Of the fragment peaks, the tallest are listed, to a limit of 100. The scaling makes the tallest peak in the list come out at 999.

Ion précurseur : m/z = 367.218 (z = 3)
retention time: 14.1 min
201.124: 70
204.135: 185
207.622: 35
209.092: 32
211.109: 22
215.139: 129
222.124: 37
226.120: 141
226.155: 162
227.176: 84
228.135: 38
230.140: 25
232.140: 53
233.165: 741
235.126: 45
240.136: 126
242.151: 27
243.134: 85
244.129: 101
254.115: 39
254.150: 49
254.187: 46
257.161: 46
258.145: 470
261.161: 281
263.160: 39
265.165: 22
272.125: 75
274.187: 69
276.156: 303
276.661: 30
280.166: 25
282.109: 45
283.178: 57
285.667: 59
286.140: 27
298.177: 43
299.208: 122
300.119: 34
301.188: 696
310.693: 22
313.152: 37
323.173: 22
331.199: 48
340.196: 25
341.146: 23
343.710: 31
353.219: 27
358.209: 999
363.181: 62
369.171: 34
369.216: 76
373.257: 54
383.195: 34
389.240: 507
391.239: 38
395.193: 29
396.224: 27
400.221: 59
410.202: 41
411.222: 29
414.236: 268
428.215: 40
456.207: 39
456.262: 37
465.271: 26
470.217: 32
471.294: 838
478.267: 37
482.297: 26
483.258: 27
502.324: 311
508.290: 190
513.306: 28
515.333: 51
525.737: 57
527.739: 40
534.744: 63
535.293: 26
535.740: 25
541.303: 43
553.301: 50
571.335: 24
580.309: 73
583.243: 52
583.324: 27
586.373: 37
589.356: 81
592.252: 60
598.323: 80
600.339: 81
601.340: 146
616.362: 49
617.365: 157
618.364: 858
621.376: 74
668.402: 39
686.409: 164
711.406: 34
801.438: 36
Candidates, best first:
#1 LK(cam)DPSLLEK [about even]
#2 (cam)-LKDPSLLEK [less likely]
The doubt is over which residue is modified.
Precursor neutral mass: 1098.632 Da
Fragment annotation (best match): 207.62 [b(3)++], 258.15 [y(2)-H2O], 276.16 [y(2)], 280.17 [int PSL-H2O], 282.11 [int DPS-H2O], 298.18 [int PSL], 299.21 [b(2)], 300.12 [int DPS], 343.71 [y(6)++], 389.24 [y(3)], 396.22 [b(3)-H2O], 414.24 [b(3)], 502.32 [y(4)], 580.31 [b(5)-H2O], 589.36 [y(5)], 598.32 [b(5)], 668.40 [y(6)-H2O], 686.41 [y(6)], 711.41 [b(6)], 801.44 [y(7)]

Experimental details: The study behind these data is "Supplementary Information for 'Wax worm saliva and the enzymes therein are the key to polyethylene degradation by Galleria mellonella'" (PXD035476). Species: Galleria mellonella. Proteolysis: trypsin. MS used: Q Exactive HF.